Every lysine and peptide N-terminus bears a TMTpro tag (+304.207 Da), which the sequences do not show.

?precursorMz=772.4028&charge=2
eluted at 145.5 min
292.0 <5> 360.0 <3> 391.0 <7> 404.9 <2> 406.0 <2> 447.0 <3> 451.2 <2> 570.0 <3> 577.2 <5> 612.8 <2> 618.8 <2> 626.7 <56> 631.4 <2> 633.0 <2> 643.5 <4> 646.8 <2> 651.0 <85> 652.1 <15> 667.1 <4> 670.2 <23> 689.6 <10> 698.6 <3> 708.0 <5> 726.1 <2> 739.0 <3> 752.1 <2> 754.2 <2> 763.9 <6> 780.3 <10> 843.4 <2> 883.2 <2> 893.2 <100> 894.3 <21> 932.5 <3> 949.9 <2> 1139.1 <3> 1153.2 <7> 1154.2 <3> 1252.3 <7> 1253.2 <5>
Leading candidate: QM(+31.99)ALLPYVSGE (good)
Monoisotopic mass: 1542.7924 Da
Precursor error: -0.9 ppm
Backbone bonds with an ion: 5 of 10
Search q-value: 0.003
Residues whose order the peaks leave open: Q1-A3, P6-Y7, S9-E11
Explained peaks:
m/z 292.0: y3
m/z 391.0: y4
m/z 404.9: a1
m/z 633.0: y6-H2O
m/z 651.0: y6
m/z 652.1: y6 13C
m/z 667.1: b3
m/z 780.3: b4
m/z 893.2: b5
m/z 894.3: b5 13C
m/z 1153.2: b7
m/z 1154.2: b7 13C
m/z 1252.3: b8
m/z 1253.2: b8 13C

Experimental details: Sample from Bacillus phage SPO1. The study asks which proteins in Bacillus phage SPO1-infected cell lysate bind the bacterial immune signal 3′3′-cGAMP, as part of discovering the anti-CBASS protein Acb4. Lysates were incubated with buffer, 3′3′-cGAMP or 3′3′-cGG, heated across a temperature gradient, and the soluble proteins were compared by TMT-multiplexed proteome integral solubility alteration (PISA) proteomics. Sample details: material: phage-infected cell lysate; extract: soluble protein after heat treatment (PISA); multiplexed conditions: buffer control, 3′3′-cGAMP 200 µM, 3′3′-cGG 200 µM; heat gradient 48–58 °C. Proteins were subjected to digestion with trypsin. Acquisition details: instrument Orbitrap Eclipse, fragmentation CID. Fragments were measured at unit resolution, so match them within 0.5 m/z.